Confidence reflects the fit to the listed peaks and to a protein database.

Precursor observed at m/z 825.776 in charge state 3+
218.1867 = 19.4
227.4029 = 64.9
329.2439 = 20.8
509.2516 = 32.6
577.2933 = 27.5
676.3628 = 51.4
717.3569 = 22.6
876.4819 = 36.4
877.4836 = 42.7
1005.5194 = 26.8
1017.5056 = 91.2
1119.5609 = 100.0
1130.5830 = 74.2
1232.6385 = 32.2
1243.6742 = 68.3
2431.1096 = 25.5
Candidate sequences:
1. AMLRDLTTDLLINESIVTTEAR | 0.90
Molecular formula: C105H183N29O37S
Calculated monoisotopic mass: 2474.3050 Da
Cleavages seen: 8 of 21
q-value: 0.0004
Protein: Large ribosomal subunit protein bL17 (rplQ, Q04ML0)
Residues: 15-36
Species: Streptococcus pneumoniae
Observed mass: 2474.306 Da
Fragment assignments:
b9²⁺ 509.2516
y5 577.2933
y6 676.3628
y8 876.4819
y9 1005.5194
b9 1017.5056
y10 1119.5609
b10 1130.5830
y11 1232.6385
b11 1243.6742

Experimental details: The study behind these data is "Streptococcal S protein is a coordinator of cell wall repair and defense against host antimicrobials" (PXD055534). Sample origin: Streptococcus pneumoniae D39. The proteins had been digested by trypsin. The instrument in this experiment was Orbitrap Exploris 480.